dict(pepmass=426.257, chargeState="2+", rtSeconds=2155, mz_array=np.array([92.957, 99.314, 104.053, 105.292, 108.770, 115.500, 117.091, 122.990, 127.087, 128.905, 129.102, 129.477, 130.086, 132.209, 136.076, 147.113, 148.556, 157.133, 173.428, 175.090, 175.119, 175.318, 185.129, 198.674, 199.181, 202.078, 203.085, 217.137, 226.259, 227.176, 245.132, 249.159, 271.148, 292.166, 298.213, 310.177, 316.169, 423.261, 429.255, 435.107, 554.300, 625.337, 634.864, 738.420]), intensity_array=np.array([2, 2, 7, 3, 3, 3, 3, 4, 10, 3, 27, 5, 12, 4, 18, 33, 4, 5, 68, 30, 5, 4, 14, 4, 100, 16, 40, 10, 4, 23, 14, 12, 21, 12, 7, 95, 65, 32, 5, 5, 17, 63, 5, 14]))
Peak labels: Imm-M = 104.053, y1-18 = 129.102, y1-17 = 130.086, Imm-Y = 136.076, y1 = 147.113, int(LA-28) = 157.133, int(AM-28) = 175.090, int(LA) = 185.129, a2 = 199.181, int(AM) = 203.085, int(ML-28) = 217.137, b2 = 227.176, int(ML) = 245.132, y2-18 = 292.166, b3 = 298.213, y2 = 310.177, int(LAM) = 316.169, y3 = 423.261, b4 = 429.255, y4 = 554.300, y5 = 625.337, y6 = 738.420
Shortlist:
* LLAMLYK (very strong, 99%)
Modified residues: none | Chemical formula: C41H70N8O9S | Monoisotopic mass: 850.4986 Da | Matched intensity: 77% | Measured neutral mass: 850.499 Da

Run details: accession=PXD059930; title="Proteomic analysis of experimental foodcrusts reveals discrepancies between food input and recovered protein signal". The proteins had been digested by trypsin. The instrument was Orbitrap Fusion, and the fragmentation method was HCD.